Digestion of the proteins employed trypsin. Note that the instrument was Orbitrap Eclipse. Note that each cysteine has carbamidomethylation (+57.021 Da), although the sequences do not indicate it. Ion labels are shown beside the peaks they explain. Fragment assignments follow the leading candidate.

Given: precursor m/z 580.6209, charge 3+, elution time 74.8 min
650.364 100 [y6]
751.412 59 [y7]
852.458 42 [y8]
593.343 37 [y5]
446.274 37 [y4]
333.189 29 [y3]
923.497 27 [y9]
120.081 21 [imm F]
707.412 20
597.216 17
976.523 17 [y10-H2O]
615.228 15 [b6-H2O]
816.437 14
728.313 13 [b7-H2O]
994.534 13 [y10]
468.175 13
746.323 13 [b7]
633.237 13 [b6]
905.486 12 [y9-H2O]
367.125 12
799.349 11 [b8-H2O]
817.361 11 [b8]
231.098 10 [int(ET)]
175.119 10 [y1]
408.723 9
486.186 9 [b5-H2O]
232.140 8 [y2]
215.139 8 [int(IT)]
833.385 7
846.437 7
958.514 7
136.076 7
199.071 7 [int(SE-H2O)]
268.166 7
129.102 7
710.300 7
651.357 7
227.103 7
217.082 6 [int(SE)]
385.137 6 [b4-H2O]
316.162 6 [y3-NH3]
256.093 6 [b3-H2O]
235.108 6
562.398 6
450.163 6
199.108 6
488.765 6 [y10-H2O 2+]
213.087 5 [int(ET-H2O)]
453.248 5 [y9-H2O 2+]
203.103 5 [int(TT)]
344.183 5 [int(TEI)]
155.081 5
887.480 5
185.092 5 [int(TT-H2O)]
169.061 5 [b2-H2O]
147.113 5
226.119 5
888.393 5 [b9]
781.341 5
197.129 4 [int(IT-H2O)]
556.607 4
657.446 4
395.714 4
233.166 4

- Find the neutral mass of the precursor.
  By the relation M = (m/z − 1.00728) × 3, M is 1738.841 Da.

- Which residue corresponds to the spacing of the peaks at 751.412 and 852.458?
  Gap 101.046: threonine (T), residue mass 101.048.

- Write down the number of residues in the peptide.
  A total of 17 residues.

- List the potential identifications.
  EGSETEIAATTGFITGR (confident, 99%)

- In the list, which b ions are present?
  b6, b7, b8 and b9.

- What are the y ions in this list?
  y1, y2, y3, y4, y5, y6, y7, y8, y9 and y10.